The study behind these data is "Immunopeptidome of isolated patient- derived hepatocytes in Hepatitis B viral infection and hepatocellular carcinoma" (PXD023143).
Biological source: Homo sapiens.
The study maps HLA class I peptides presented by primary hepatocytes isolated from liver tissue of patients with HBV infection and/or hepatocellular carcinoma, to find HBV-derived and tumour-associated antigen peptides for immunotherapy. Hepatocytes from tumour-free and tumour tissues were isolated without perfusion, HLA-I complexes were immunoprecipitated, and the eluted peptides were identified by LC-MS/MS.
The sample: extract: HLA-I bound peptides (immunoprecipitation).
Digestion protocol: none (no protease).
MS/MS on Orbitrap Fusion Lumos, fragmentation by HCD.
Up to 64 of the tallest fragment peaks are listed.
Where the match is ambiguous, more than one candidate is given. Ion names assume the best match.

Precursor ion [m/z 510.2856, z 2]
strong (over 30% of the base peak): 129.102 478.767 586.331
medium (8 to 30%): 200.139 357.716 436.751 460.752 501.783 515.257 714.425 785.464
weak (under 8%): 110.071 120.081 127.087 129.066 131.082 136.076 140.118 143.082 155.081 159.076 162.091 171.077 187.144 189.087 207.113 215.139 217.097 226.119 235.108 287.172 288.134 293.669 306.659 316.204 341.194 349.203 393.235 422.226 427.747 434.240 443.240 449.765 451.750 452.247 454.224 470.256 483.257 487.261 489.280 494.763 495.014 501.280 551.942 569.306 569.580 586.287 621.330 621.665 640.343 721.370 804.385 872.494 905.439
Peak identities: 489.28 [y4], 586.33 [y5 +P], 293.67 [y5^2], 714.43 [y6 +K], 357.72 [y6^2], 785.46 [y7 +A], 393.24 [y7^2], 872.49 [y8 +S], 436.75 [y8^2], 235.11 [b2 +FS], 434.24 [b4 +AK], 451.75 [b8^2], 569.31 [y5-NH3], 349.20 [y6-NH3^2], 427.75 [y8-H2O^2], 217.10 [b2-H2O], 288.13 [b3-H2O], 207.11 [a2], 501.28 [precursor-H2O^2], 131.08 [internal SA-CO], 159.08 [internal SA], 200.14 [internal AK], 287.17 [internal SAK], 341.19 [internal PSR], 120.08 [imm. F], 501.78 [precursor-H2O^2+i]
Best candidate: FSAKPSRQV [0.99]
Molecular formula: C45H74N14O13
Calculated monoisotopic mass: 1018.5560 Da
Precursor mass error: +0.7 ppm
Explained intensity: 58%
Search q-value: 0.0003
Taxon: Homo sapiens
Measured neutral mass: 1018.557 Da
Stretches of unproven order: S6-Q8